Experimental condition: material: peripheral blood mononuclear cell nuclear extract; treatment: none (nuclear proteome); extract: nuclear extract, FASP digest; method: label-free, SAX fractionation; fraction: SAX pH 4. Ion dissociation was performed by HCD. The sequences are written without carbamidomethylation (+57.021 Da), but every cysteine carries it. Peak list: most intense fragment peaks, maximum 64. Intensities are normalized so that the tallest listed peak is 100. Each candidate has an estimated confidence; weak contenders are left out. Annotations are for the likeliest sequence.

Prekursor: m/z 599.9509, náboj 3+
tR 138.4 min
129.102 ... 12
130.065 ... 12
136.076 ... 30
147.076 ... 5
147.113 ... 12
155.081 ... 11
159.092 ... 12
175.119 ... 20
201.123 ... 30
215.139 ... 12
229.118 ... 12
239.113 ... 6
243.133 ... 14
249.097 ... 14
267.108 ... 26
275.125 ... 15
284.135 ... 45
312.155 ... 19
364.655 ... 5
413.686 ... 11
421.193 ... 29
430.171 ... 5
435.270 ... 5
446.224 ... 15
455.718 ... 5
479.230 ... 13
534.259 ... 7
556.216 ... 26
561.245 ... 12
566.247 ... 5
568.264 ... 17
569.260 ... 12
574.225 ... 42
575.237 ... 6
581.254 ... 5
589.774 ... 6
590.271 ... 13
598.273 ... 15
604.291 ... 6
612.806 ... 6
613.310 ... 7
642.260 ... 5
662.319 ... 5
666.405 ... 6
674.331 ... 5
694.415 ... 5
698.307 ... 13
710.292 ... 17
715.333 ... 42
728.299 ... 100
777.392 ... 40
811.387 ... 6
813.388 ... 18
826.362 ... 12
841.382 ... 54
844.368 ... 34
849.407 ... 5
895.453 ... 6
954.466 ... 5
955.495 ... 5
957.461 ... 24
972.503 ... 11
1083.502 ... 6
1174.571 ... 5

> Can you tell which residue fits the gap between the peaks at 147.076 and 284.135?
For a gap of 137.059, the match is histidine (H), with residue mass 137.059.

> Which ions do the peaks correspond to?
147.076 y1+
284.135 y2+
421.193 y3+
568.264 y4+
715.333 y5+
844.368 y6+
957.461 y7+
479.230 y7++
612.806 y10++
267.108 b2+
430.171 b3+
574.225 b5+
728.299 b7+
364.655 b7++
841.382 b8+
954.466 b9+
1083.502 b10+
698.307 y5-NH3+
826.362 y6-H2O+
413.686 y6-H2O++
604.291 y10-NH3++
249.097 b2-H2O+
556.216 b5-H2O+
710.292 b7-H2O+
239.113 a2+
813.388 a8+
155.081 internal PG
215.139 internal LE-CO
243.133 internal LE
275.125 internal HH
561.245 internal EFFH
569.260 internal FFHH
136.076 Imm-Y
613.310 y10++ isotope

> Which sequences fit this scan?
HEYGSPGILEFFHHQ
Posterior probability: 0.99